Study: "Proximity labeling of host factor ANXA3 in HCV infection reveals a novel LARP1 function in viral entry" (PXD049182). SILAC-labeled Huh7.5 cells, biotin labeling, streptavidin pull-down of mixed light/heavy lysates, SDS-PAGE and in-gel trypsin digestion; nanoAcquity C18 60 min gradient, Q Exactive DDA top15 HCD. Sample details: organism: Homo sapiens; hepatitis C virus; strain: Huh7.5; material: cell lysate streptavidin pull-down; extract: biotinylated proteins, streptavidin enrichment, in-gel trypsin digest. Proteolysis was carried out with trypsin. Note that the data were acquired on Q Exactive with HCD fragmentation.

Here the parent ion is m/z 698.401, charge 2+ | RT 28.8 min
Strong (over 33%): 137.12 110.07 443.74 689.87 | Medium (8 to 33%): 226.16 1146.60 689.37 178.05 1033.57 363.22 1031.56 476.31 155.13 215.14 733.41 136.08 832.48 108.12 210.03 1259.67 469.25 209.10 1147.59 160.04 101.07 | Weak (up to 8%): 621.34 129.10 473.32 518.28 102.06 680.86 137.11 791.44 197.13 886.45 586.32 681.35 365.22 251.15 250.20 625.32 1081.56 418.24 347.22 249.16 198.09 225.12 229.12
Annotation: 101.07 imm Q; 102.06 imm E; 110.07 imm H; 137.12 y1-18; 155.13 y1; 226.16 y2; 250.20 b2; 347.22 b3-18; 363.22 y3; 365.22 b3; 476.31 y4; 621.34 b11^2; 733.41 y6; 791.44 b7; 832.48 y7; 1031.56 y9; 1033.57 b9; 1146.60 y10; 1259.67 y11
Interpretation: K[Label:13C(6)15N(2)]LDAQVQELHAK[Label:13C(6)15N(2)]
Posterior probability: 99%
Modifications: a heavy SILAC label on K1 and a heavy SILAC label on K12
Explained intensity: 54%
Bonds covered: 10 of 11
From protein: Myosin-10 (MYH10, P35580)
Protein positions: 1256-1267
Measured neutral mass: 1394.787 Da